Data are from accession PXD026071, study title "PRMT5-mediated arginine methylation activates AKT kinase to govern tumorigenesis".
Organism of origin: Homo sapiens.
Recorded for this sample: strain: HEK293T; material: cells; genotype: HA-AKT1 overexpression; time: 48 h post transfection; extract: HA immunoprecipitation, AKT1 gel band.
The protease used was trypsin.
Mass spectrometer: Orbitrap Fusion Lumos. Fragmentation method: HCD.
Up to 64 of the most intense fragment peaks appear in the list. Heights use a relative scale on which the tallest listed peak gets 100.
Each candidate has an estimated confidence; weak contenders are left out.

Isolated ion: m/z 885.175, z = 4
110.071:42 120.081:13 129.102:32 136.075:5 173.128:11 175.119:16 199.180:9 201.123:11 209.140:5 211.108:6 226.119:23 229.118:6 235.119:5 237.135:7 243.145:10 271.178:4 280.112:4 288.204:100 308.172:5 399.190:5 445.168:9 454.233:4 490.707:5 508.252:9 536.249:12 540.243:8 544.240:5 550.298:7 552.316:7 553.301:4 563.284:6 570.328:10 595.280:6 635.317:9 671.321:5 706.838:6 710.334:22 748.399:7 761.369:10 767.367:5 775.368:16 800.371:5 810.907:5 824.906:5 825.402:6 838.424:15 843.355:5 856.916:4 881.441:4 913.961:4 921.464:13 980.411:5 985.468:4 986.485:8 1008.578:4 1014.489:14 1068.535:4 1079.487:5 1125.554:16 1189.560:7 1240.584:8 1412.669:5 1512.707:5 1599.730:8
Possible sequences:
1) [+27.9949]-TVNKVC[+57.0215]FHPTEAHVLLSGSQDGFM[+15.9949]KC[+57.0215]FDLR: 85%
Bond coverage: 15 of 29
Observed mass: 3536.671 Da
Stretches of unproven order: T1-V2, N3-V5, C6-H8, P9-E11, L16-D21, G22-F23, F27-D28
Fragment ions: 110.071 (imm. H); 120.081 (imm. F); 175.119 (y1); 201.123 (a2); 209.140 (HV-CO internal); 211.108 (b2-H2O); 229.118 (b2); 235.119 (HP internal); 237.135 (HV internal); 243.145 (NK internal); 271.178 (y2-NH3); 288.204 (y2); 308.172 (AHV internal); 399.190 (PTEA internal); 445.168 (C[+57.0215]FH internal); 454.233 (b4-NH3); 536.249 (PTEAH internal); 544.240 (VC[+57.0215]FH internal); 550.298 (y4); 552.316 (b5-H2O); 553.301 (b5-NH3); 563.284 (y9-CH4SO++); 570.328 (b5); 595.280 (y9++); 635.317 (PTEAHV internal); 671.321 (b11++); 706.838 (b12++); 710.334 (y5); 775.368 (b13++); 824.906 (b14++); 825.402 (b14++ M+1); 838.424 (y6); 881.441 (b15++); 921.464 (y7-CH4SO); 985.468 (y7); 986.485 (y17-NH3++); 1014.489 (b8); 1068.535 (y8-CH4SO); 1125.554 (y9-CH4SO); 1189.560 (y9); 1240.584 (y10-CH4SO); 1412.669 (b12); 1599.730 (y14-CH4SO)